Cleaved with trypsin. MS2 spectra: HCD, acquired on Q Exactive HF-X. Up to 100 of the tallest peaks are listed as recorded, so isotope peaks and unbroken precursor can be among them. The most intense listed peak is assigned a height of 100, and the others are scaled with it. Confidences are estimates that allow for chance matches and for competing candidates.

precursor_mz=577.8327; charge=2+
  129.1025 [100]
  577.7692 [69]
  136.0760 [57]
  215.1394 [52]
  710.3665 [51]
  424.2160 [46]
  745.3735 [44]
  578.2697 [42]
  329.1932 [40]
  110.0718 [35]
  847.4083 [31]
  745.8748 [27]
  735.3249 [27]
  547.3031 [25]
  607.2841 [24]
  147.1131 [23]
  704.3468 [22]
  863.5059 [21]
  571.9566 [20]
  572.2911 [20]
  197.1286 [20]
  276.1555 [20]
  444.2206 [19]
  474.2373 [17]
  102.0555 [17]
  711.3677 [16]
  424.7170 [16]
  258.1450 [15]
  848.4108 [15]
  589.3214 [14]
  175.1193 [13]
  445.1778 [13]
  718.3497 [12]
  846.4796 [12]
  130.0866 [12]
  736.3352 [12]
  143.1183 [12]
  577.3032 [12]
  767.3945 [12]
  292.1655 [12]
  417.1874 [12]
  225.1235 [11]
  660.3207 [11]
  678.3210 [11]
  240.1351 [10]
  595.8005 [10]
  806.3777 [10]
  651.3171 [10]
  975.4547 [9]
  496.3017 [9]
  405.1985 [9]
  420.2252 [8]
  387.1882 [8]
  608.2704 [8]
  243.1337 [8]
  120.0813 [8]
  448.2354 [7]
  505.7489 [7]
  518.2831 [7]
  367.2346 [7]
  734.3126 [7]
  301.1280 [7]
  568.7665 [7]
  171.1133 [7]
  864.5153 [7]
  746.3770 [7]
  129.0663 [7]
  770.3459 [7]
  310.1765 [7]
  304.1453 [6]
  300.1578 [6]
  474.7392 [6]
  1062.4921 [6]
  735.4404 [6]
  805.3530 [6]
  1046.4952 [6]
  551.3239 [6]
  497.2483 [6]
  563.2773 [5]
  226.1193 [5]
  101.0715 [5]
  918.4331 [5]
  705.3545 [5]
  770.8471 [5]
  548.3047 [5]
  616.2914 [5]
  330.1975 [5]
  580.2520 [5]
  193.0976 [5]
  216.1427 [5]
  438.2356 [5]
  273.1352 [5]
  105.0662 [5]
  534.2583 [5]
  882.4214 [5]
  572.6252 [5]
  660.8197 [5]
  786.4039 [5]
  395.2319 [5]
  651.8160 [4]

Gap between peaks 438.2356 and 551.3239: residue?
Gap of 113.0883 observed, consistent with residue mass 113.0841 for leucine or isoleucine (L/I).

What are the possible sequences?
YKQALLQYK
ID confidence: secure, 99%

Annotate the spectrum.
147.11 → y(1)
310.18 → y(2)
438.24 → y(3)
551.32 → y(4)
735.44 → y(6)
863.51 → y(7)
496.30 → y(8)^2
292.17 → b(2)
420.23 → b(3)
129.10 → y(1)-H2O
130.09 → y(1)-NH3
846.48 → y(7)-NH3
474.24 → b(4)-NH3
101.07 → imm. Q
136.08 → imm. Y
864.52 → y(7) iso1
Probably co-isolated: ELGLEKDDKDAIEEK/3 at m/z 577.96, with b(2) 243.13, y(2) 276.16, b(3) 300.16, y(3) 405.20, y(4) 518.28, y(5) 589.32, y(6) 704.35, y(9) 1062.49